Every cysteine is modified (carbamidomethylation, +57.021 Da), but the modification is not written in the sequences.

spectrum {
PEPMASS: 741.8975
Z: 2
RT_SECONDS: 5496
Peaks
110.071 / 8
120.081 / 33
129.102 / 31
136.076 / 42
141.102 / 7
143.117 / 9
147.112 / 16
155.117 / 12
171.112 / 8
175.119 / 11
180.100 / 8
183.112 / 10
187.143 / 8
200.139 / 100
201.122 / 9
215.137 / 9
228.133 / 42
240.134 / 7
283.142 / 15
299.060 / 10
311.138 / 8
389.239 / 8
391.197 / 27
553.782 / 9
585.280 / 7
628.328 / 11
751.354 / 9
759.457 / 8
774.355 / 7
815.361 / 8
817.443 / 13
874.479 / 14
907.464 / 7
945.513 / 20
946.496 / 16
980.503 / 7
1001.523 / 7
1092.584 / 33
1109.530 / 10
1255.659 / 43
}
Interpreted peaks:
147.112: y1 +K
389.239: y3 +LE
759.457: y6 +IEK
874.479: y7 +D
945.513: y8 +A
1092.584: y9 +F
1255.659: y10 +Y
628.328: y10²⁺
228.133: b2 +NI
391.197: b3 +Y
129.102: y1-H2O
200.139: a2
283.142: internal YF-CO
311.138: internal YF
120.081: immonium F
136.076: immonium Y
Proposed sequence: NIYFADIEKLEK
Confidence: high, 99%
Modified residues: none | Calculated mass: 1481.7766 Da | Mass error: +2.6 ppm | Precursor neutral mass: 1481.780 Da

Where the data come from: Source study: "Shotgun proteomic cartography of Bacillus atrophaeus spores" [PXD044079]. Sample origin: Bacillus atrophaeus ATCC 9372. The sample: strain: ATCC 9372; material: spores; extract: SDS-PAGE single band, trypsin digest. The peptides result from digestion with trypsin. The peptides were measured on Q Exactive HF.